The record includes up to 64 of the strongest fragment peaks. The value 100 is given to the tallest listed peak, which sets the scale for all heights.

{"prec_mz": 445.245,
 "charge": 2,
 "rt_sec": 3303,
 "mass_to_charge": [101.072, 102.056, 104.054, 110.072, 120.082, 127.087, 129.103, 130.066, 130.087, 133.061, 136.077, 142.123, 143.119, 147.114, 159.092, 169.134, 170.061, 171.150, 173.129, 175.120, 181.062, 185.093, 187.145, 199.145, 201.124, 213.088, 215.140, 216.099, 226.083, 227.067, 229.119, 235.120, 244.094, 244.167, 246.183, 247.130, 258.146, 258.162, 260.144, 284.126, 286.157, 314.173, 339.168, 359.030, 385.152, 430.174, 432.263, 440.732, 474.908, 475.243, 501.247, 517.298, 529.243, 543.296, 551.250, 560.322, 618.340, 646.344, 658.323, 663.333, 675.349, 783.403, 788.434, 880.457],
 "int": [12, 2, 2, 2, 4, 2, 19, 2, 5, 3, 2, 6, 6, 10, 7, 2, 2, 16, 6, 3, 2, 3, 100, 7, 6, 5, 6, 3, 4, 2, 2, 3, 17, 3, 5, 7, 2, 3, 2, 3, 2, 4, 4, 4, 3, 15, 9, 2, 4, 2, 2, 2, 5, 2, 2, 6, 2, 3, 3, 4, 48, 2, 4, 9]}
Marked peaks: y1 (147.114); y2 (246.183); y3 (432.263); y4 (560.322); y5 (675.349); y6 (788.434); b2 (215.140); y1-H2O (129.103); y1-NH3 (130.087); y4-NH3 (543.296); y5-NH3 (658.323); a2 (187.145); internal IN(deam)-CO (201.124); internal N(deam)Q-CO (216.099); internal IN(deam) (229.119); internal N(deam)Q (244.094); internal WV-CO (258.162); internal WV (286.157); internal N(deam)QW (430.174); internal N(deam)QWV (529.243); imm Q (101.072); imm W (159.092)
Possible peptides:
  TIN(deam)QWVK	98%
Mods: deamidation on N3 | Monoisotopic mass: 888.4705 Da | Explained intensity: 65% | Bonds covered: 6 of 6 | From protein: Leukocyte elastase inhibitor (SERPINB1, P30740) | Position in protein: 131-137 | Order not shown by the fragments: none

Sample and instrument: Source species: Homo sapiens. Sample details: material: saliva; clinical group: healthy. The protease here was trypsin. Frag. method: HCD.